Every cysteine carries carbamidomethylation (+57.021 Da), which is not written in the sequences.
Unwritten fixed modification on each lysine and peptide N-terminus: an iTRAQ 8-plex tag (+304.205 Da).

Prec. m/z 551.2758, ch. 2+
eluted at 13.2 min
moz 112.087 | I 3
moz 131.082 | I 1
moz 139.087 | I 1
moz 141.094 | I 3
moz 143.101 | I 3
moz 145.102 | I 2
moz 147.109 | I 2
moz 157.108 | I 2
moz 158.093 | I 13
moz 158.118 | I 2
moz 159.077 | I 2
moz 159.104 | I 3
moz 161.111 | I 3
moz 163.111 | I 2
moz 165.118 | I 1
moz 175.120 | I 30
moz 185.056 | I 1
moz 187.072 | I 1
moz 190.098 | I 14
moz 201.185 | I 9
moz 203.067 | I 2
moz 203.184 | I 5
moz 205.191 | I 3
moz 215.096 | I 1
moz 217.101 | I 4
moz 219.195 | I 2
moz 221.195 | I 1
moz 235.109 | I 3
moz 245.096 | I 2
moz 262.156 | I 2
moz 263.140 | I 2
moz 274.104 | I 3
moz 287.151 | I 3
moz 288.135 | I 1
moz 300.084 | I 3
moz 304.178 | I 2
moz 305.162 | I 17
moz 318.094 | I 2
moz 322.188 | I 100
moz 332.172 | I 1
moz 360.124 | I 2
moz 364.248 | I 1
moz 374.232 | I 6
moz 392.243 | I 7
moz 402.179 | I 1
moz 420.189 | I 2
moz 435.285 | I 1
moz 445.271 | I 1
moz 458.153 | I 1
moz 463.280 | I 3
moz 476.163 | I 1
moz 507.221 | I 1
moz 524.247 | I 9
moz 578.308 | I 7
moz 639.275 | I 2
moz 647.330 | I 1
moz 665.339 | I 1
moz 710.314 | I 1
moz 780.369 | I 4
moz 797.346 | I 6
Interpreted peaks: 322.188 y2, 175.120 y1, 305.162 y2-17, 158.093 y1-17, 524.247 y4, 578.308 b3, 392.243 b1, 780.369 b5, 274.104 internal ADS, 112.087 imm(R-17), 300.084 internal DSD-18, 463.280 b2, 203.067 internal DS, 159.077 internal AD-28, 318.094 internal DSD, 420.189 y3-17, 157.108 y1-18, 304.178 y2-18, 639.275 y5, 665.339 b4, 445.271 b2-18, 185.056 internal DS-18, 364.248 a1, 435.285 a2, 710.314 y6, 187.072 internal AD, 647.330 b4-18, 507.221 y4-17
Hits:
1. SADSDFR (confident, 99%)
Elemental formula: C39[13C]7H72N13[15N]O17; Theoretical neutral mass: 1100.5405 Da; Intensity explained: 70%; Precursor neutral mass: 1100.537 Da; Residues the ladder does not order: none

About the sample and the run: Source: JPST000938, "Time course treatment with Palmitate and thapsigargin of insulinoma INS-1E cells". The origin of the sample is Rattus rattus. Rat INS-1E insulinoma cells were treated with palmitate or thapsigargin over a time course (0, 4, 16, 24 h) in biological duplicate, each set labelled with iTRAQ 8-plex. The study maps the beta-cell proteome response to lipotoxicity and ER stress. Experimental condition: material: INS-1E insulinoma cells; strain: INS-1E. The digest was prepared with trypsin. These are HCD spectra acquired on LTQ Orbitrap Velos.